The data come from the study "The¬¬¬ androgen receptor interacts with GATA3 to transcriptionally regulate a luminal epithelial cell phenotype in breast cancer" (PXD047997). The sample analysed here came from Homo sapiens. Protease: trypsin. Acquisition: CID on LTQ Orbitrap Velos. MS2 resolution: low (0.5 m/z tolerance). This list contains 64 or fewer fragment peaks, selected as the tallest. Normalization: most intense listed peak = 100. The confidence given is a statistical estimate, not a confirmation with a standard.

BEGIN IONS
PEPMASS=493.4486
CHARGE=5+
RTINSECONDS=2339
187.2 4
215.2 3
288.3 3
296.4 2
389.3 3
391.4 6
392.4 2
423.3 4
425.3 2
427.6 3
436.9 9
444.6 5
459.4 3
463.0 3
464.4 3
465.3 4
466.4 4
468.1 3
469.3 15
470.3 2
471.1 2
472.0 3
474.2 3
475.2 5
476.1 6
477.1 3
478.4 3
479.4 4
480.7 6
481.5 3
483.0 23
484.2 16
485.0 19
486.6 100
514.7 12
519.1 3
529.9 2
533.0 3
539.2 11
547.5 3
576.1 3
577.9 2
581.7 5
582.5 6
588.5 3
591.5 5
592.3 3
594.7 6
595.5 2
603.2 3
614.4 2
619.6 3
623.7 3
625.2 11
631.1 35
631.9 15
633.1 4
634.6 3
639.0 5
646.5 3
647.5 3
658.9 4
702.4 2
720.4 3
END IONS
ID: EKPKSDKTEEIAEEEETVFPK 0.90
Mods: none
Mass error: +0.1 ppm
Intensity explained: 9%
Cleavages seen: 4 of 20
Measured neutral mass: 2462.207 Da
Order not shown by the fragments: E1-E14, T17-V18, F19-K21
Peak labels: 391.4 [y3]; 539.2 [b14³⁺]; 591.5 [y5]; 592.3 [y5 13C]; 625.2 [b16³⁺]; 720.4 [y6]